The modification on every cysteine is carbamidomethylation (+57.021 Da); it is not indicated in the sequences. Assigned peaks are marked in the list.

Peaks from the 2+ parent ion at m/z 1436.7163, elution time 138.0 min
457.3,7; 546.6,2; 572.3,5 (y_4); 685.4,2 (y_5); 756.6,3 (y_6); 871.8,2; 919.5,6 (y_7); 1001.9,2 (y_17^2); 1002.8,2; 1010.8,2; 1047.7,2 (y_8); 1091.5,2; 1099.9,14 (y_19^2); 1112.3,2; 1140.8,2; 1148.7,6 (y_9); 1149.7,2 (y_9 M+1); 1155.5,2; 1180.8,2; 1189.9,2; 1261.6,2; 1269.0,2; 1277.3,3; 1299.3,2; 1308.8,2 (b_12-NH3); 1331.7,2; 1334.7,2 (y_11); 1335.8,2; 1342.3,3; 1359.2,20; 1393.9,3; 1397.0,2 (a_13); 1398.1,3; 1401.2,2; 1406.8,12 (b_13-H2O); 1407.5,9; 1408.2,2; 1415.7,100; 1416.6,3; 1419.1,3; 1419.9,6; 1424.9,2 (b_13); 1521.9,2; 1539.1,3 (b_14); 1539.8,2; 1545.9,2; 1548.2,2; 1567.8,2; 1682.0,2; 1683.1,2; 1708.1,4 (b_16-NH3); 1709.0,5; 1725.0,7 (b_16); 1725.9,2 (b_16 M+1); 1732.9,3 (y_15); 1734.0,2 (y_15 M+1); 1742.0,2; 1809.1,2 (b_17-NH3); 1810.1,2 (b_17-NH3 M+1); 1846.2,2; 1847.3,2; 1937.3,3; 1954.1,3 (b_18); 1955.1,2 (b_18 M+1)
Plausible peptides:
- (carb)-LGFNAEPVRLGQVNGETQYALDYFK [high]
Modified residues: carbamylation on the N-terminus; Formula: C130H194N34O40; Bond coverage: 11 of 24; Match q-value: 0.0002; Protein match: Manganese-dependent inorganic pyrophosphatase (ppaC, P37487); Precursor neutral mass: 2871.418 Da; Order not fixed by the main ion series: L1-E6, P7-V8, R9-L10, G11-V13, G15-E16, D22-K25

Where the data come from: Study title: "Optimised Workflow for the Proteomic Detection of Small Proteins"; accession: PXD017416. Source organism: Bacillus subtilis subsp. subtilis str. 168. Sample details: strain: 168 trp+; material: cells; extract: Lys-C digest; method: LTQ Orbitrap Elite, CID. Fragmentation used: CID. Fragments were measured at unit resolution, so match them within 0.5 m/z.